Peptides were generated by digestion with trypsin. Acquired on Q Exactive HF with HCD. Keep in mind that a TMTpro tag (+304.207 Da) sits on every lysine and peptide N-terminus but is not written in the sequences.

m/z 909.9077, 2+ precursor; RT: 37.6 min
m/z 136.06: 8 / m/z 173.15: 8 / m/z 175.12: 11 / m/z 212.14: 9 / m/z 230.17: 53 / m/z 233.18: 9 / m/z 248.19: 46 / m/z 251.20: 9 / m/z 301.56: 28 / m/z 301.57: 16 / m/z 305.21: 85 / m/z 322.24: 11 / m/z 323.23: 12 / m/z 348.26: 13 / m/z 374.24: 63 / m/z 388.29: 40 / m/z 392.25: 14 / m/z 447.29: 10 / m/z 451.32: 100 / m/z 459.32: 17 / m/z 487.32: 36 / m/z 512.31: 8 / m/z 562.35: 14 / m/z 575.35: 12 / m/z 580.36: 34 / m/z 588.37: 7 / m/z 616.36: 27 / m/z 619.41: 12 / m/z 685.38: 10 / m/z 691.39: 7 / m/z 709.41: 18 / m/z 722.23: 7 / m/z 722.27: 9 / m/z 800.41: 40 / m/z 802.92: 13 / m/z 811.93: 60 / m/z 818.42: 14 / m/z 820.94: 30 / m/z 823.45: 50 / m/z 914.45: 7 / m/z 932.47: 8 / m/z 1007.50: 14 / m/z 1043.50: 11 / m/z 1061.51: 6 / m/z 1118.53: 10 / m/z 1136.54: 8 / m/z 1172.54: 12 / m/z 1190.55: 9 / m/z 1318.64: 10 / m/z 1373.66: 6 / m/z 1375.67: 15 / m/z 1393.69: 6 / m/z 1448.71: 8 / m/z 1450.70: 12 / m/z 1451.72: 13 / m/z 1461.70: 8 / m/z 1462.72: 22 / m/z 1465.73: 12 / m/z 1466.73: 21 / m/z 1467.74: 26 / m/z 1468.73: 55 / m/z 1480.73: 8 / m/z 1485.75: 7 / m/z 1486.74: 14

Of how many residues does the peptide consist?
A total of 9 residues.

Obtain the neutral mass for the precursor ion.
Subtract 1.00728 from the m/z and multiply the result by 2: 1817.801 Da.

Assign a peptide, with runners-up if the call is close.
{"S[Phospho]LES[Phospho]DNEEK": "99%"}

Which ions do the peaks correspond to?
y(1) +K at 451.32 | y(2) +E at 580.36 | y(3) +E at 709.41 | y(4) +N at 823.45 | y(2)-H2O at 562.35 | y(3)-H2O at 691.39 | y(6)-H3PO4 at 1007.50 | y(7)-H3PO4 at 1136.54 | b(2)-H3PO4 at 487.32 | b(3)-H3PO4 at 616.36 | whole tag at 305.21

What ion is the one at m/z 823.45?
m/z: 823.45 | Ion: y(4) | Description: the last 4 residues (NEEK), charge 1+

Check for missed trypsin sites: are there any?
It has none.